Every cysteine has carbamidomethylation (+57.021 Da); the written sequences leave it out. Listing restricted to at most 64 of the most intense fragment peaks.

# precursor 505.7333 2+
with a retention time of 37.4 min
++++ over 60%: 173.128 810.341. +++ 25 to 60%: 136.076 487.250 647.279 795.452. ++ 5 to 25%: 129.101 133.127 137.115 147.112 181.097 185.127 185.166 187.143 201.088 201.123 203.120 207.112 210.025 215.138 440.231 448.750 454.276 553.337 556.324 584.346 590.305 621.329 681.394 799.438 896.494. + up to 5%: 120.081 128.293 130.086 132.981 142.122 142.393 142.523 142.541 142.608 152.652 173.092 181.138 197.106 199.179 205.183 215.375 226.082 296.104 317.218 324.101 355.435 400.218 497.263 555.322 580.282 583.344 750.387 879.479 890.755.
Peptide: SIYCSSQR(+10.01) 99%
Chemical formula: C34[13C]6H65N9[15N]4O15S; Explained intensity: 49%; Bond coverage: 5 of 7; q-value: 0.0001; Protein match: Protein PRRC2B (PRRC2B, Q5JSZ5); Location: 1098-1105; Measured neutral mass: 1009.452 Da; Residues whose order the peaks leave open: S1-I2, S6-Q7
Assignments: 185.127 [y1]; 400.218 [y3]; 487.250 [y4]; 647.279 [y5]; 810.341 [y6]; 201.123 [b2]; 173.128 [a2]; 296.104 [YC-CO internal]; 324.101 [YC internal]; 136.076 [imm Y]

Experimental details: Organism(s): Homo sapiens. Sample details: strain: HEK293T; material: cells; extract: FLAG pull-down of PP7-tagged RNA. Proteolytic enzyme: trypsin. Data were collected with HCD fragmentation on Orbitrap Fusion.